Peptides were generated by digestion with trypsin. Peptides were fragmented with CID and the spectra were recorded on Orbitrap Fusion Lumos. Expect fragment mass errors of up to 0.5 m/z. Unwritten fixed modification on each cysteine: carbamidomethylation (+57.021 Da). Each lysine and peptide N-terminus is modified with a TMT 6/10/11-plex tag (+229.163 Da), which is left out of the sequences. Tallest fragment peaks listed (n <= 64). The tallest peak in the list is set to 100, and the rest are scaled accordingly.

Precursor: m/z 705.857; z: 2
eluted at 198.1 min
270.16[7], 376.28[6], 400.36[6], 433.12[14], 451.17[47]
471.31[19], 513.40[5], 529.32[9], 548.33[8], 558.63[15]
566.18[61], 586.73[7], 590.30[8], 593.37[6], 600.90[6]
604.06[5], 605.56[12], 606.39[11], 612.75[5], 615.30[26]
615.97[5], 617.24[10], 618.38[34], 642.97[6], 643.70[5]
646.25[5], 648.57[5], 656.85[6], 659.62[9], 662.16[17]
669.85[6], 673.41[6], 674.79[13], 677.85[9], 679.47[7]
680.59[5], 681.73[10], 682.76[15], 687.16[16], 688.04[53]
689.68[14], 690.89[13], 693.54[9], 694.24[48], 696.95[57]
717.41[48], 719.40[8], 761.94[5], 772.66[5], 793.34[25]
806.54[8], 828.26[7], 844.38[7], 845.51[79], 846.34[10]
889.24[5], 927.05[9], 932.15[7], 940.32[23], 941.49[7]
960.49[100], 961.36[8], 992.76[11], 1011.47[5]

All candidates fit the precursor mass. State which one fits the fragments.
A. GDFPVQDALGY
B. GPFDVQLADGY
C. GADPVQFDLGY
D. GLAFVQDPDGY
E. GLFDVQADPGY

D, that is, GLAFVQDPDGY.

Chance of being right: 0.99
Annotation: 400.36 is b2 | 433.12 is y4-H2O | 451.17 is y4 | 471.31 is b3 | 566.18 is y5 | 590.30 is a4 | 618.38 is b4 | 694.24 is y6 | 696.95 is p-H2O²⁺ | 717.41 is b5 | 793.34 is y7 | 845.51 is b6 | 846.34 is b6+i | 940.32 is y8 | 941.49 is y8+i | 960.49 is b7 | 961.36 is b7+i | 1011.47 is y9